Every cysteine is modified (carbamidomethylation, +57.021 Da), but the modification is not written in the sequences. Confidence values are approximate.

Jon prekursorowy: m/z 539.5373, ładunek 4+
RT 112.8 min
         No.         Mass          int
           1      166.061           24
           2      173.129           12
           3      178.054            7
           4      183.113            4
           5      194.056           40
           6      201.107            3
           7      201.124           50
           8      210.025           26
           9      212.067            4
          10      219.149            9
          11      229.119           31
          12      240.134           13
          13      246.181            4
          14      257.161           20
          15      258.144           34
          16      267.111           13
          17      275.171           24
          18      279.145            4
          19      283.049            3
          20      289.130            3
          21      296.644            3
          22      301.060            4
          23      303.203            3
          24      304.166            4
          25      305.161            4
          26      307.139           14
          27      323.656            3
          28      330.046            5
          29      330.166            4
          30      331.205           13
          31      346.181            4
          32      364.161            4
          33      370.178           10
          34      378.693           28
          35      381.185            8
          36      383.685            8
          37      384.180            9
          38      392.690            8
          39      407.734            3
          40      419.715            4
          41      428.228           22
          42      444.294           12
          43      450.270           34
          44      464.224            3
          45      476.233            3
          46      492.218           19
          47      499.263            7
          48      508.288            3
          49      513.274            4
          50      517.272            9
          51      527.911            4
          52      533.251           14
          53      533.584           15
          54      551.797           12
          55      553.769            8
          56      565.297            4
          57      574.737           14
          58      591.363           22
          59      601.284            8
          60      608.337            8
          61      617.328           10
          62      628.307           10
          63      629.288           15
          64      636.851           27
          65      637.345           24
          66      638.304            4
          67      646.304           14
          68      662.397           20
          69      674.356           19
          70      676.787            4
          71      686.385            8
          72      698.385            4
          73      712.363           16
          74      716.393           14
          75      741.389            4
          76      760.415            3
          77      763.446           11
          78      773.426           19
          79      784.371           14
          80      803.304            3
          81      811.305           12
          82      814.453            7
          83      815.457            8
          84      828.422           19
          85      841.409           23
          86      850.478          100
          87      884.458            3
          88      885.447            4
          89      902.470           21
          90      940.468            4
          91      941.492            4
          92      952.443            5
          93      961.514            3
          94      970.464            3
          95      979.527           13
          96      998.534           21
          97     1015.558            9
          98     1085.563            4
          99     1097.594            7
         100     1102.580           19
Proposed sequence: HEKNGAFVGISLEVGRADQK
How sure: 99%
Elemental formula: C93H151N29O30
Theoretical neutral mass: 2154.1182 Da
Error: +0.9 ppm
Share of listed intensity explained: 29%
Backbone bonds with an ion: 11 of 19
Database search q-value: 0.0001
Measured neutral mass: 2154.120 Da
Interpreted peaks:
257.161: y2-H2O
258.144: y2-NH3
267.111: b2
275.171: y2
304.166: int(FVG)
330.166: int(SLE)
383.685: b7-H2O²⁺
384.180: b7-NH3²⁺
392.690: b7²⁺
492.218: b4-NH3
508.288: y9²⁺
551.797: y10²⁺
608.337: y11²⁺
617.328: y5
636.851: y12²⁺
674.356: y6
686.385: y13²⁺
741.389: b14²⁺
773.426: y7
784.371: b7
884.458: y8-H2O
885.447: y8-NH3
902.470: y8
940.468: b9
998.534: y9-NH3
1015.558: y9
1085.563: y10-NH3
1102.580: y10

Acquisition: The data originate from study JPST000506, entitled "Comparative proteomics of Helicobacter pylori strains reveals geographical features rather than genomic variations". Experimental condition: organism: Helicobacter pylori. For digestion, trypsin was used.